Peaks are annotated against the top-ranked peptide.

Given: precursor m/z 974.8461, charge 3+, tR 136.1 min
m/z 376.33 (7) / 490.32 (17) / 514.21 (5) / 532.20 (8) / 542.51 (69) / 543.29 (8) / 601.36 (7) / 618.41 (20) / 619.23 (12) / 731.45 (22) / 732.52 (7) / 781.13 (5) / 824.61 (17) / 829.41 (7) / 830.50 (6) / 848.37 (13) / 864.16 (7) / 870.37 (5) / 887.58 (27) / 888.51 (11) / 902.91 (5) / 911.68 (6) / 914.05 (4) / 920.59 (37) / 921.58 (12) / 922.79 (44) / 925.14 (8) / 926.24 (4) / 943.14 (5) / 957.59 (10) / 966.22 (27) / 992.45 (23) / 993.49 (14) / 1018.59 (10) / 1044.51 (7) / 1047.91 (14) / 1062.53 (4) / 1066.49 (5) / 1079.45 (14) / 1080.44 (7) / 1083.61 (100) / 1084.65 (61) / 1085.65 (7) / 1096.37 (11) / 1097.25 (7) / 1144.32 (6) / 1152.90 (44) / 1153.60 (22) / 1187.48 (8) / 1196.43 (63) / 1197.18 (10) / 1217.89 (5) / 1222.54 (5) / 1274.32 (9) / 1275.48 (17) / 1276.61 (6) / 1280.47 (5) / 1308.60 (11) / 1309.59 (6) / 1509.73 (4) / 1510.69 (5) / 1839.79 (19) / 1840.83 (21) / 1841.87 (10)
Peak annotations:
y1 +K[+229.1629]	376.33
y2 +N	490.32
y3 +Q	618.41
y4 +L	731.45
y6 +GV	887.58
y8 +PV	1083.61
y8++	542.51
y12++	781.13
y13++ +S	824.61
y15++ +PV	922.79
y16++ +S	966.22
y17++ +Y	1047.91
y20++ +SPL	1196.43
b6	532.20
b9 +SPL	829.41
b10 +Y	992.45
b11 +S	1079.45
b13 +PV	1275.48
b15 +SF	1509.73
b18 +C[+57.0215]GI	1839.79
b18++	920.59
b20++ +PV	1018.59
b22++ +GV	1096.37
y23-H2O++	1308.60
b6-H2O	514.21
b11-NH3	1062.53
y19++ or b23++	1152.90
y22++ or b25++	1274.32
y4 iso1	732.52
y6 iso1	888.51
b10 iso1	993.49
b11 iso1	1080.44
y8 iso1	1084.65
b13 iso1	1276.61
b15 iso1	1510.69
b18 iso1	1840.83
Peptide candidates: {"NSSSGVSPLYSPVSFC[+57.0215]GIPVGVLQNK[+229.1629]": 0.99}
PTMs: carbamidomethylation on C16 and a TMT 6/10/11-plex tag on K26; Formula: C127[13C]4H209N32[15N]O40S; Matched intensity: 78%; Bonds covered: 13 of 25; Source protein: WD repeat-containing protein 11 (WDR11, Q9BZH6); Protein positions: 396-421; Order taken from the database: N1-V6, S7-L9, P12-V13, C16-I18, P19-V20, G21-V22

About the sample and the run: Derived from Homo sapiens. Sample conditions: fraction: 18. Proteins were cut into peptides with trypsin. Instrument: Orbitrap Fusion Lumos (fragmentation by CID). MS2 resolution: low (0.5 m/z tolerance).